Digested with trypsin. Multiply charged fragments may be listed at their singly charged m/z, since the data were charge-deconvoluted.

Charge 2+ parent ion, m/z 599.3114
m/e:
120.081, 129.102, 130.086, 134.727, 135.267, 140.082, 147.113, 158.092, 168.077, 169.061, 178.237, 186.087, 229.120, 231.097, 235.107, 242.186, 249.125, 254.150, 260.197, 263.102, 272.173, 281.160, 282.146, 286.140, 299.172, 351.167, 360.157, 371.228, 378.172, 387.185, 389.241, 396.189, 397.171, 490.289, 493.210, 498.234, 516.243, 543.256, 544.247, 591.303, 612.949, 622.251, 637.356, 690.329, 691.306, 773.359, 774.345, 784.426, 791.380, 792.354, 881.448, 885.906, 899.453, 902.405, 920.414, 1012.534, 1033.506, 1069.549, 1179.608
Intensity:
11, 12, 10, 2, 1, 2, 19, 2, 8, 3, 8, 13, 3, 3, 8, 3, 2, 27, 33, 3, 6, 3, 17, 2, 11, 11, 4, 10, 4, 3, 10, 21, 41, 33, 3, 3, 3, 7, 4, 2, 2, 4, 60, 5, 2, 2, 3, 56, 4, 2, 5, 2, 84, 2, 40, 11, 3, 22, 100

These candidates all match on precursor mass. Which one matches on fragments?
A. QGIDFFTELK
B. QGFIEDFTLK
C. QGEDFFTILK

A, peptide QGIDFFTELK. b and y ions matched to peaks: 11 for A, 5 for B and 5 for C.

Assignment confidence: very high
Peak assignments: 147.113 [y1+]; 260.197 [y2+]; 389.241 [y3+]; 490.289 [y4+]; 637.356 [y5+]; 784.426 [y6+]; 899.453 [y7+]; 1012.534 [y8+]; 1069.549 [y9+]; 186.087 [b2+]; 299.172 [b3+]; 129.102 [y1-H2O+]; 130.086 [y1-NH3+]; 242.186 [y2-H2O+]; 371.228 [y3-H2O+]; 881.448 [y7-H2O+]; 168.077 [b2-H2O+]; 169.061 [b2-NH3+]; 281.160 [b3-H2O+]; 282.146 [b3-NH3+]; 396.189 [b4-H2O+]; 397.171 [b4-NH3+]; 543.256 [b5-H2O+]; 690.329 [b6-H2O+]; 691.306 [b6-NH3+]; 791.380 [b7-H2O+]; 792.354 [b7-NH3+]; 920.414 [b8-H2O+]; 1033.506 [b9-H2O+]; 158.092 [a2+]; 229.120 [int. ID]; 231.097 [int. TE]; 235.107 [int. DF-CO]; 249.125 [int. FT]; 263.102 [int. DF]; 286.140 [int. GID]; 120.081 [immonium F]